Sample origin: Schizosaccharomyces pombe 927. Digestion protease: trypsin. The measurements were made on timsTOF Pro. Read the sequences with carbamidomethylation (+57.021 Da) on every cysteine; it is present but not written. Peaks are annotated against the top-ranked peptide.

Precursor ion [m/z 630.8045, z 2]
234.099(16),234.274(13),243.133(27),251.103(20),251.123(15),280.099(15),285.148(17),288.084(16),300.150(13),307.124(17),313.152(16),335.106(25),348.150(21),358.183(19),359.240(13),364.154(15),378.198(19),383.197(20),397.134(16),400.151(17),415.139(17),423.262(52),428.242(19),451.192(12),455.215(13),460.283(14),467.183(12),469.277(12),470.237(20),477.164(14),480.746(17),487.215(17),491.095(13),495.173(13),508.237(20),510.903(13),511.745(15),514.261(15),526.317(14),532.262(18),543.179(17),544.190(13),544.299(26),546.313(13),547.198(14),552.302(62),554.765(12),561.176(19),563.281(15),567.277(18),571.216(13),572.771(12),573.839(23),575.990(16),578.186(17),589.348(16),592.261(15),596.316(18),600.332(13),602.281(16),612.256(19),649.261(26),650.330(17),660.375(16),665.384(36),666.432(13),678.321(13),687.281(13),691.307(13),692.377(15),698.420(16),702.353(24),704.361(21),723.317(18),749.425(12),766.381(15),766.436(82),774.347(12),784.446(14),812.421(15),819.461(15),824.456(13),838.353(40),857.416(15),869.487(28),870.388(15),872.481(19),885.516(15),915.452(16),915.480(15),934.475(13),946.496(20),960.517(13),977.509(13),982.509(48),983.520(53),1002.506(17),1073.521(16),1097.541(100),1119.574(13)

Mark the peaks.
423.262 = y3 | 552.302 = y4 | 665.384 = y5 | 766.436 = y6 | 982.509 = y8 | 1097.541 = y9 | 495.173 = b4 | 838.353 = b7 | 477.164 = b4-H2O | 691.307 = b6-H2O | 251.103 = a2 | 983.520 = y8 isotope

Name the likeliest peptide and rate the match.
1. YDDTTLEYLK	99%